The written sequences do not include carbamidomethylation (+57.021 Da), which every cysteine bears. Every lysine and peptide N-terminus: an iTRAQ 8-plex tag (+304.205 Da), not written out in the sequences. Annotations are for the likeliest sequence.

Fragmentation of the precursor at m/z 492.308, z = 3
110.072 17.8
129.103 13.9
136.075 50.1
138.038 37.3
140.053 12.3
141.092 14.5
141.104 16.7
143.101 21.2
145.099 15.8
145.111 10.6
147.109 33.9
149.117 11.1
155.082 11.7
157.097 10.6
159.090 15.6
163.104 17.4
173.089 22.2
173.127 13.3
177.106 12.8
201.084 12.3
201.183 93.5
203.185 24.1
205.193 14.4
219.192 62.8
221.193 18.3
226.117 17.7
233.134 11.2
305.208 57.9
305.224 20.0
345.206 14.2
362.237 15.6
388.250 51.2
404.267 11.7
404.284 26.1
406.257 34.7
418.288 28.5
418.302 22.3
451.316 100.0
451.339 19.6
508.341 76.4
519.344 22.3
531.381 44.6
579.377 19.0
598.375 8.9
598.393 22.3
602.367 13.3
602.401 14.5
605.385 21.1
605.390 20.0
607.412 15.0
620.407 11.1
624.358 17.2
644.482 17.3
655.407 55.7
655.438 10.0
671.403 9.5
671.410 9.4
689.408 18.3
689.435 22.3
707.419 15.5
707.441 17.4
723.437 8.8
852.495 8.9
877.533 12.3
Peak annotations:
451.316: y(1)
598.393: y(2)
655.407: y(3)
406.257: b(1)
519.344: b(2)
707.419: b(4)
877.533: b(6)
689.408: b(4)-H2O
Interpretation: TLTSLGFK, probability 99%
Modified residues: only the fixed ones; Calculated monoisotopic mass: 1473.9016 Da; Share of listed intensity explained: 18%; Backbone bonds with an ion: 6 of 7; Protein's organism: Arachis hypogaea; Precursor neutral mass: 1473.902 Da; Order not shown by the fragments: T3-S4

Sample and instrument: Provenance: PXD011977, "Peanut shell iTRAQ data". Origin (species): Arachis hypogaea. The sample: run type: fraction series; material: shell; extract: high-pH reversed-phase peptide fraction; itraq channels: mixed treatment conditions. The digestion used trypsin. What were the spectra measured on? TripleTOF 5600.